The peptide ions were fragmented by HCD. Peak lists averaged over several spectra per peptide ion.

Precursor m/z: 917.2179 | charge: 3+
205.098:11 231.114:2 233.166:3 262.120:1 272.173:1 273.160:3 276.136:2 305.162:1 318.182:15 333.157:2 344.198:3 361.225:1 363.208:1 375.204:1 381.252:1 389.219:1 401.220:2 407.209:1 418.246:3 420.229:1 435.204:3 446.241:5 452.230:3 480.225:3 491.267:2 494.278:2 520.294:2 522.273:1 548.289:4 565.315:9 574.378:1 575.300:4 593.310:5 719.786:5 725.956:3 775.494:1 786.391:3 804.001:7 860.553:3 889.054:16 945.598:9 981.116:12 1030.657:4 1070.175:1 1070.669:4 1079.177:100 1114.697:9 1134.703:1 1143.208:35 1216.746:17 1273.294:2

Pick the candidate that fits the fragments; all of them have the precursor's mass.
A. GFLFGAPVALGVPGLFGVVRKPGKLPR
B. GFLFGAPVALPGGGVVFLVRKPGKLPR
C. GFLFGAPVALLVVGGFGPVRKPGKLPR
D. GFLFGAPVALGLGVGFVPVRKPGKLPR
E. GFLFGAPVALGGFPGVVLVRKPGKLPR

Candidate D, GFLFGAPVALGLGVGFVPVRKPGKLPR. Per candidate, the matched b and y ions number 15 for A, 14 for B, 15 for C, 19 for D and 15 for E.

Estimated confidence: 99%
Matched peaks: 205.098 = b2, 272.173 = y2, 276.136 = int. FGA, 318.182 = b3, 344.198 = int. FVP, 381.252 = int. PVAL, 389.219 = int. LFGA, 401.220 = int. GFVP, 494.278 = a5, 522.273 = b5, 565.315 = a6, 574.378 = y10²⁺, 575.300 = b6-H2O, 593.310 = b6, 725.956 = y13²⁺, 775.494 = y14²⁺, 804.001 = y15²⁺, 860.553 = y16²⁺, 889.054 = y17²⁺, 945.598 = y18²⁺, 981.116 = y19²⁺, 1030.657 = y20²⁺, 1070.669 = y21-NH3²⁺, 1079.177 = y21²⁺, 1114.697 = y22²⁺, 1134.703 = y23-NH3²⁺, 1143.208 = y23²⁺, 1216.746 = y24²⁺, 1273.294 = y25²⁺